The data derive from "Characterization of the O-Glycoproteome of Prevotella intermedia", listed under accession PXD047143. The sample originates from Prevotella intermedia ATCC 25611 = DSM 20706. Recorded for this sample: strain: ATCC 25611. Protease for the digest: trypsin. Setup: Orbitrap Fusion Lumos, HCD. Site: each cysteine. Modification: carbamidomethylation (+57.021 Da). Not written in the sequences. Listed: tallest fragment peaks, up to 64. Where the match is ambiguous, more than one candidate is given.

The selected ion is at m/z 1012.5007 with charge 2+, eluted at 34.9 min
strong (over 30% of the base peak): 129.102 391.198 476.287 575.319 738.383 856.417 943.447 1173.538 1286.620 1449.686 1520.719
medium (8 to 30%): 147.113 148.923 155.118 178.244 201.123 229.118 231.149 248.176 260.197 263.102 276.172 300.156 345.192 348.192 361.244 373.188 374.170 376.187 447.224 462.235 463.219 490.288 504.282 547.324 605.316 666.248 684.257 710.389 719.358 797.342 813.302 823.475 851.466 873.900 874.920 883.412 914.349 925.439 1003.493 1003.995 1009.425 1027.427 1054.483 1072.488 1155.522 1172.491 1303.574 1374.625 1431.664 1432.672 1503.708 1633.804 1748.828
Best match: KFDIAYITESHNDETLK
Est. probability: 0.99
Formula: C90H138N22O31
Precursor error: -1.5 ppm
Intensity explained: 82%
Bonds covered: 15 of 16
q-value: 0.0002
Neutral mass: 2022.987 Da
Interpreted peaks: y10 = 1173.538; y12 = 1449.686; y11 = 1286.620; y13 = 1520.719; y1-H2O = 129.102; b3 = 391.198; a4 = 476.287; y8 = 943.447; b5 = 575.319; b6 = 738.383; y7 = 856.417; y6 = 719.358; a5 = 547.324; b4 = 504.282; y9 = 1072.488; b7 = 851.466; a6 = 710.389; b15-H2O^2+ = 873.900; internal DIA = 300.156; b3-H2O = 373.188; parent-NH3^2+ = 1003.995; internal FDI = 376.187; y15 = 1748.828; y12-NH3 = 1432.672; y14 = 1633.804; y3 = 361.244; y5 = 605.316; y8-H2O^2+ = 463.219; y13-NH3 = 1503.708; y10-H2O = 1155.522; internal DI-CO = 201.123; a2 = 248.176; a7 = 823.475; y15^2+ = 874.920; y2 = 260.197; y1 = 147.113; y4 = 490.288; y8-H2O = 925.439; b2 = 276.172; internal FD = 263.102; internal IAY = 348.192; y9-H2O = 1054.483; b3-NH3 = 374.170; y12-H2O = 1431.664; parent-H2O^2+ = 1003.493; internal DI = 229.118; internal FDIA = 447.224